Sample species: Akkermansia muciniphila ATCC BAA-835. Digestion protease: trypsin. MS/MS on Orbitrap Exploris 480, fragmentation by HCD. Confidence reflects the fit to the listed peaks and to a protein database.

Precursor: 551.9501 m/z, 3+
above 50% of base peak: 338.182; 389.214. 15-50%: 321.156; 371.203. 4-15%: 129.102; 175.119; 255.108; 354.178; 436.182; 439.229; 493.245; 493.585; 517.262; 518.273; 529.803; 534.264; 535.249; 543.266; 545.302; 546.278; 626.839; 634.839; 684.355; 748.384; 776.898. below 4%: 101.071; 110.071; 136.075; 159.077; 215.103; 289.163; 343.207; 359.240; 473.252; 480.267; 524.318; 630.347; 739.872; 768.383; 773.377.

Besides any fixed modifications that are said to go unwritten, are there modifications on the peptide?
The answer is no.

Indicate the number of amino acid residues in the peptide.
15 residues.

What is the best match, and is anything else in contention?
#1 TGQDGHVTRLDDIAR [almost certain, 99%]

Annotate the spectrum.
684.36 (y12++), 626.84 (y11++), 175.12 (y1), 776.90 (y14++), 748.38 (y13++), 546.28 (precursor-NH3+++), 529.80 (y9++), 110.07 (immonium H), 739.87 (y13-NH3++), 159.08 (b2), 359.24 (y3), 101.07 (immonium Q), 768.38 (y14-NH3++), 480.27 (y8++)

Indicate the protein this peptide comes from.
Transporter, hydrophobe/amphiphile efflux-1 (HAE1) family (Amuc_2030, B2UP69), residues 251 to 265.

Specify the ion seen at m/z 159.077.
Ion b2 is the peak at m/z 159.077: the first 2 residues (TG), charge 1+.